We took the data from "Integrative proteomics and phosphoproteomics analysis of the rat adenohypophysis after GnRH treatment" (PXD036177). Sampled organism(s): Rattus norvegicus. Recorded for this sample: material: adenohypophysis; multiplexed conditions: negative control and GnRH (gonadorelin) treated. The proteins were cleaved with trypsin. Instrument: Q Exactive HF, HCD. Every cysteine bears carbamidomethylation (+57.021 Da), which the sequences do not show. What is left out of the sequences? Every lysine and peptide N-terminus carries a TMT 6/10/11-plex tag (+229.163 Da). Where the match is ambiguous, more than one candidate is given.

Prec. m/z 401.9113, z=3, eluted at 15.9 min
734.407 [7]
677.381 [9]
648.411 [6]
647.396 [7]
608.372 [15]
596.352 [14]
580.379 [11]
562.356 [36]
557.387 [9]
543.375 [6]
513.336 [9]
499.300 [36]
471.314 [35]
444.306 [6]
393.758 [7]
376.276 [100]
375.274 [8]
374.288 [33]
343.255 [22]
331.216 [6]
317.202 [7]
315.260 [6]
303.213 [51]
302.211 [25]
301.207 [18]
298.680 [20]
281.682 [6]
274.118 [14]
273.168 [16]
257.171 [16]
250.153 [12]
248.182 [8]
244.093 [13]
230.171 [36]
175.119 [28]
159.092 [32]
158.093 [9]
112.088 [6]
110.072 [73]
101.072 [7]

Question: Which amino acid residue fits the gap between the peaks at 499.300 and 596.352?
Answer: The spacing of 97.052 matches proline (P), whose residue mass is 97.053.

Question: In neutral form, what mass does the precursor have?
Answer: 1202.712 Da [(m/z − 1.00728) × 3].

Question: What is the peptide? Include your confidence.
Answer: LQHPPAGVR
Probability correct: 0.99
Also possible: none

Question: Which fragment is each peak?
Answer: imm(Q) 101.072, imm(H) 110.072, imm(R-NH3) 112.088, y1-NH3 158.093, y1 175.119, whole tag 230.171, y5^2+ 250.153, y6^2+ 298.680, a1 315.260, b1 343.255, b2 471.314, y5 499.300, a3 580.379, y6 596.352, b3 608.372

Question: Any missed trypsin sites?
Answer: No site was missed.

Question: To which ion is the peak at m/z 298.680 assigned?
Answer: That's y6^2+ at m/z 298.680, in other words the last 6 residues (PPAGVR), charge 2+.

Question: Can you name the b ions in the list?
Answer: b1, b2 and b3.